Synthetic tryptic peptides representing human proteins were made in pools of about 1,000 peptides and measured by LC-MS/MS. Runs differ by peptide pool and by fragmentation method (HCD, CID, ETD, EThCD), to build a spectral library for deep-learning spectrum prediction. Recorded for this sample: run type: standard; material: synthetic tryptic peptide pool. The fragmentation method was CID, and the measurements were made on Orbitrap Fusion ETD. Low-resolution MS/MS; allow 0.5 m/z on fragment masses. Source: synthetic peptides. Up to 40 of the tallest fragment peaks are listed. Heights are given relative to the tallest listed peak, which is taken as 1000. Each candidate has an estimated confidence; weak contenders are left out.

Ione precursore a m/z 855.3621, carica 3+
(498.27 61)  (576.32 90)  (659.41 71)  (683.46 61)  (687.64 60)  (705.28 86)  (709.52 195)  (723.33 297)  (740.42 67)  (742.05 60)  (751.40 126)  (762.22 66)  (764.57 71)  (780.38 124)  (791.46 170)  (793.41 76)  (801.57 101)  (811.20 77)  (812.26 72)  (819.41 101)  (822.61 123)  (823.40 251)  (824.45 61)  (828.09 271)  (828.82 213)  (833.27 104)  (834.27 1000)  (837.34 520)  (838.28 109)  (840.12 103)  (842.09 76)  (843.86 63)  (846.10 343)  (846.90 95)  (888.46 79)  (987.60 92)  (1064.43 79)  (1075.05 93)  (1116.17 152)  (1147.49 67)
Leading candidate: WM(+15.99)EQYQHQPMADDHGYDAVAR
Confidence: 0.90
Modified residues: oxidation on M2
Chemical formula: C110H154N32O36S2
Bond coverage: 8 of 20
Identified fragments: 751.40 = y7; 888.46 = y8; 709.52 = y13^2; 842.09 = y15^2; 987.60 = y17^2; 1116.17 = y19^2; 793.41 = y20^3; 1147.49 = b8; 1075.05 = b17^2